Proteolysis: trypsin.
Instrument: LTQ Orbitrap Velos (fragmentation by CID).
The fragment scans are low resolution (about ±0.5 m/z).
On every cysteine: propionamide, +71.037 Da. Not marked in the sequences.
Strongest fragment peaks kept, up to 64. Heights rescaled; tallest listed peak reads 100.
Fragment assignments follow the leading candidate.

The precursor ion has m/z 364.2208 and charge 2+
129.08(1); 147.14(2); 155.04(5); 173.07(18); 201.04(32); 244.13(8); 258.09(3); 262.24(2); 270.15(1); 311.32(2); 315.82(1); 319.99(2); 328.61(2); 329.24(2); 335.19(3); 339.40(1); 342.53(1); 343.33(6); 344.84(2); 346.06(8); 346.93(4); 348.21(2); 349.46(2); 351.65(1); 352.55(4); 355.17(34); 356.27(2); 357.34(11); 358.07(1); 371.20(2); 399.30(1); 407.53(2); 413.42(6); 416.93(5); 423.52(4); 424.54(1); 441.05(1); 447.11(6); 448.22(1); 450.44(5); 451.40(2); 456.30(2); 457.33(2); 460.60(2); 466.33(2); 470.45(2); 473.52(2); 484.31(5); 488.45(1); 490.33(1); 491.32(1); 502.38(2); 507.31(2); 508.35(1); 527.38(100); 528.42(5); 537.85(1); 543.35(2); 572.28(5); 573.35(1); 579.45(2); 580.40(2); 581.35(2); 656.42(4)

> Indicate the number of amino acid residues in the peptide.
Length: 7 residues.

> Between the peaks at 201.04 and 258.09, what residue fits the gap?
For a gap of 57.05, the match is glycine (G), with residue mass 57.02.

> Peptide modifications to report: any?
No, nothing to report.

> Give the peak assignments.
y2 +PK 244.13
y3 +L 357.34
y4 +I 470.45
y5 +G 527.38
y6 +E 656.42
b2 +AE 201.04
b3 +G 258.09
b4 +I 371.20
b5 +L 484.31
a2 173.07
a5 456.30
precursor-H2O^2 355.17
y5 13C 528.42

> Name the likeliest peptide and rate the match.
AEGILPK [very strong]

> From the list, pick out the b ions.
b2, b3, b4 and b5.

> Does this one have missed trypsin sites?
None present.

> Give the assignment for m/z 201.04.
For m/z 201.04, the assignment is b2: the first 2 residues (AE), charge 1+.